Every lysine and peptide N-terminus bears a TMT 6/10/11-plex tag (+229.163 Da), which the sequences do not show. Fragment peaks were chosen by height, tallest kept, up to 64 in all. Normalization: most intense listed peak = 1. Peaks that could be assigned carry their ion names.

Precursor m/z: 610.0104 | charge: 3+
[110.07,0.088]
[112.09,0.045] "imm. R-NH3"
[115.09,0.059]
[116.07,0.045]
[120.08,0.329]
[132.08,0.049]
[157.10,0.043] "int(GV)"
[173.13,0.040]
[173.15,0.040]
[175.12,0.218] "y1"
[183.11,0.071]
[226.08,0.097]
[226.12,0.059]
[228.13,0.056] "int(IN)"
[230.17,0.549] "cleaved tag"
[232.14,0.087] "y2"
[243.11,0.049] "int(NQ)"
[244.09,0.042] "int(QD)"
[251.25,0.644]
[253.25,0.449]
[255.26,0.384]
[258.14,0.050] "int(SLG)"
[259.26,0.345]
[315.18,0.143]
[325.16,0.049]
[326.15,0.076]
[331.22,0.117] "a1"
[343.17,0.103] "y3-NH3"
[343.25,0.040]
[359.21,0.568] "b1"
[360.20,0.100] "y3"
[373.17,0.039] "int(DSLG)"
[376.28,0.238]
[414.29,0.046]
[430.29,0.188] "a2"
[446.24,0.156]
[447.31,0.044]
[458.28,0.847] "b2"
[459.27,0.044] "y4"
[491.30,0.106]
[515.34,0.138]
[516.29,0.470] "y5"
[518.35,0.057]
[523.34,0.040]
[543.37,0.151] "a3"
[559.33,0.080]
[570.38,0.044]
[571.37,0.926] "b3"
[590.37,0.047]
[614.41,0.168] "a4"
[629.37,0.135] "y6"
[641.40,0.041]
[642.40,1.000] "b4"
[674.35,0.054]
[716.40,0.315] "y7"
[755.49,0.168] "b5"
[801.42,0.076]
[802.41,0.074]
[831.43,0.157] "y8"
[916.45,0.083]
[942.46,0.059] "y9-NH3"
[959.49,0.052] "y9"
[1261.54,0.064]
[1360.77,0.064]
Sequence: EVIAINQDSLGVQGR [99%]
Chemical formula: C75[13C]4H135N22[15N]O26; Calculated monoisotopic mass: 1827.0053 Da; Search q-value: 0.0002; Source protein: Alpha-galactosidase (KIW84_052146, A0A9D4WQZ0); Taxon: Pisum sativum; Order taken from the database: none

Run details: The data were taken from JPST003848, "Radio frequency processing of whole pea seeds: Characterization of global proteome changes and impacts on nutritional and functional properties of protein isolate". The specimen is from Lathyrus oleraceus subsp. oleraceus. The enzyme used for digestion was trypsin. What were the spectra measured on? Q Exactive.